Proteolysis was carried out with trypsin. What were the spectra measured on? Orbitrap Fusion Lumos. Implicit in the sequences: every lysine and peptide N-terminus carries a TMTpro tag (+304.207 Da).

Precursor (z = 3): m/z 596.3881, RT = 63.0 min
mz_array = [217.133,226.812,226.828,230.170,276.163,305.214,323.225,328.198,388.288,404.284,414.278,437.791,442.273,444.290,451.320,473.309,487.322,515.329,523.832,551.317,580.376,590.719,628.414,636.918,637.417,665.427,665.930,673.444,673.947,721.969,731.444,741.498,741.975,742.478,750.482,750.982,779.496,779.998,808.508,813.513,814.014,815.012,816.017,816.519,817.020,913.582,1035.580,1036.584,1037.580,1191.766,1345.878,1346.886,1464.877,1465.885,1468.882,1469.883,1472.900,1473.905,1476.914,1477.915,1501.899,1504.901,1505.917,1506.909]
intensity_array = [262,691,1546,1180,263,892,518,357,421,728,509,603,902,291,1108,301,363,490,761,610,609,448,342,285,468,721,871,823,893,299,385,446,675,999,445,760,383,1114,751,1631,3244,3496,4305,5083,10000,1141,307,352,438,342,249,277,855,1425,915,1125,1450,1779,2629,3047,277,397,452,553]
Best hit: HKATLLGLGLR
Reliability: strong, 90%
Mods: only the fixed ones; Molecular formula: C69[13C]14H145N19[15N]4O19; Theoretical neutral mass: 1786.1438 Da; Cleavages seen: 9 of 10; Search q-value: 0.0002; Observed mass: 1786.142 Da; Stretches of unproven order: L10-R11
Peak assignments:
913.582	y9
442.273	b1
673.947	y10^2 iso1
305.214	tag ion
665.930	b7^2 iso1
673.444	y10^2
523.832	b4^2
750.982	b9^2 iso1
665.427	b7^2
580.376	b5^2
437.791	b2^2
414.278	a1
515.329	y5
741.498	y7
750.482	b9^2
328.198	y3-NH3
628.414	y6
473.309	b3^2
721.969	b8^2
636.918	b6^2
1346.886	y10 iso1
1345.878	y10